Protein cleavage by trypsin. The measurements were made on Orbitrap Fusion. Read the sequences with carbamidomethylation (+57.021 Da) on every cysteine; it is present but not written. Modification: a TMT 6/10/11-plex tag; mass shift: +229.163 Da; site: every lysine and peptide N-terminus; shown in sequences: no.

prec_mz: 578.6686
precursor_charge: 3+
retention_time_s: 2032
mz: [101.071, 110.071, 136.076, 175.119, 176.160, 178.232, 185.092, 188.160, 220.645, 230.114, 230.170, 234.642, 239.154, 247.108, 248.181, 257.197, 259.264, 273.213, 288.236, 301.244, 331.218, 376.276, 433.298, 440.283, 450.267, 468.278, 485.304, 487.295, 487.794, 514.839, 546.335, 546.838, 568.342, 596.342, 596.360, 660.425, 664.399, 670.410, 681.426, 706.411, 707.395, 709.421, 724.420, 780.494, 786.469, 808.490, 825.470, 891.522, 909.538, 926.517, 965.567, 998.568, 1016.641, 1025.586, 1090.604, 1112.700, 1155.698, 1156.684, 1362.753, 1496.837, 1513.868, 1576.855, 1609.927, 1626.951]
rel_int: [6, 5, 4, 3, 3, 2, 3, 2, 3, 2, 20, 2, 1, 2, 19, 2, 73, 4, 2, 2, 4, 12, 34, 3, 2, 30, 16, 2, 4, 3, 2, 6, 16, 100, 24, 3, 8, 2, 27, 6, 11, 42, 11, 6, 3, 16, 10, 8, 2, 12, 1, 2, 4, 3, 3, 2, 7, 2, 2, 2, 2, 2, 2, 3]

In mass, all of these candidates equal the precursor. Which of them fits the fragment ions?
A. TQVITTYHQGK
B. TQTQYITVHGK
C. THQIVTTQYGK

Answer: C

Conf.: 99%
Fragment ions:
* 596.342 = b3
* 709.421 = b4
* 433.298 = y2
* 468.278 = b2
* 681.426 = a4
* 596.360 = y3
* 230.170 = intact tag
* 808.490 = b5
* 568.342 = a3
* 926.517 = y6
* 376.276 = y1
* 707.395 = y4-NH3
* 724.420 = y4
* 825.470 = y5
* 891.522 = b6-H2O
* 101.071 = Imm-Q
* 780.494 = a5
* 706.411 = y4-H2O
* 110.071 = Imm-H
* 136.076 = Imm-Y
* 331.218 = b1
* 440.283 = a2
* 1025.586 = y7
* 230.114 = TQ internal
* 234.642 = b2^2
* 909.538 = b6
* 450.267 = b2-H2O